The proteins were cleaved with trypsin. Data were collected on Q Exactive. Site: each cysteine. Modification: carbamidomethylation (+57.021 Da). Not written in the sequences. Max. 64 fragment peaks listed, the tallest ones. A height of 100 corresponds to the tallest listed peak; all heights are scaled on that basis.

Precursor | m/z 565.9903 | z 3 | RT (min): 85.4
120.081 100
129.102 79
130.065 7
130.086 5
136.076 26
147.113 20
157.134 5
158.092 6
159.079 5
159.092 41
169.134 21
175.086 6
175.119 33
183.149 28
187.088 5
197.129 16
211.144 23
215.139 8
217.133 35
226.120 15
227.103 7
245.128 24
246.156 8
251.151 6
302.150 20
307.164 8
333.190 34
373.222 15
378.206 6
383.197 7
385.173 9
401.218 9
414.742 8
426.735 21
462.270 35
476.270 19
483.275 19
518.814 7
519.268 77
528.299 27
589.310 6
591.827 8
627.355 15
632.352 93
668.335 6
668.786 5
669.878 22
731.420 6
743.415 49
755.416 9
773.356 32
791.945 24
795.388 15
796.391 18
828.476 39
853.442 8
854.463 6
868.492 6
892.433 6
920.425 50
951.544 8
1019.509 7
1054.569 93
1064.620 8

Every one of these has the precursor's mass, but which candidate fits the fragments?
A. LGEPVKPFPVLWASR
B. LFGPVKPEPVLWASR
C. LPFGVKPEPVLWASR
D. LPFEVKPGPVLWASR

Option C, LPFGVKPEPVLWASR.

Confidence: 99%
Annotation:
175.119  y1 +R
333.190  y3 +AS
519.268  y4 +W
632.352  y5 +L
731.420  y6 +V
828.476  y7 +P
414.742  y7^2
1054.569  y9 +PE
591.827  y10^2 +K
669.878  y12^2 +GV
743.415  y13^2 +F
791.945  y14^2 +P
528.299  y14^3
211.144  b2 +LP
868.492  b8
483.275  b9^2 +P
1064.620  b10 +V
158.092  y1-NH3
245.128  y2-NH3
183.149  a2
169.134  int(PV-CO)
197.129  int(PV)
227.103  int(PE)
302.150  int(PFG)
401.218  int(PFGV)
120.081  imm(F)
159.092  imm(W)